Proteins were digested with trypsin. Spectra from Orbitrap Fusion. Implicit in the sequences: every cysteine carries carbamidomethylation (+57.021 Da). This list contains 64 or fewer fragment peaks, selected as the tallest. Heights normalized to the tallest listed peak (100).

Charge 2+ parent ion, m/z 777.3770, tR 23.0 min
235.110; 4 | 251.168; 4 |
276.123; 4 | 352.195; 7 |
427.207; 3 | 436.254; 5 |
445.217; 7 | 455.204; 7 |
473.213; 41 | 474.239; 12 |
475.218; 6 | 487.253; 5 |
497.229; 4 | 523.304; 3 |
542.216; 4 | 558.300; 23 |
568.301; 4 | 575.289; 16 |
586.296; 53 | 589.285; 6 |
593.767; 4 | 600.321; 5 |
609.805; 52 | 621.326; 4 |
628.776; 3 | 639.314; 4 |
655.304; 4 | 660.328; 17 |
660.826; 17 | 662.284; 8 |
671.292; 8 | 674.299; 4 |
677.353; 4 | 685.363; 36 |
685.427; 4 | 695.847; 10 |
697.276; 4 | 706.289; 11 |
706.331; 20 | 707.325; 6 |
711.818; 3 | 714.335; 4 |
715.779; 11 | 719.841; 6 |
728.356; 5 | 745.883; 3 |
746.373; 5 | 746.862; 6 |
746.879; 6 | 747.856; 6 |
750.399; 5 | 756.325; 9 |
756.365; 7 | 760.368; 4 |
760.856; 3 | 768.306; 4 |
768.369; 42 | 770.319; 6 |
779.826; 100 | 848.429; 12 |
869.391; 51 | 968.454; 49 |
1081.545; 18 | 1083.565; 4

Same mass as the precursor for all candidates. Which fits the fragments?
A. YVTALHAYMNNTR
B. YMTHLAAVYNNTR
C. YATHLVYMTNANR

The answer is YATHLVYMTNANR, option C.

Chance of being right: 0.99
Peak assignments: 235.110 -> b2; 352.195 -> internal THL; 445.217 -> a4; 455.204 -> b4-H2O; 473.213 -> b4; 474.239 -> y4; 558.300 -> a5; 575.289 -> y5; 586.296 -> b5; 609.805 -> y10(2+); 660.328 -> y11(2+); 660.826 -> y11(2+) iso1; 685.363 -> b6; 695.847 -> y12(2+); 706.331 -> y6; 768.369 -> prec-H2O(2+); 848.429 -> b7; 869.391 -> y7; 968.454 -> y8; 1081.545 -> y9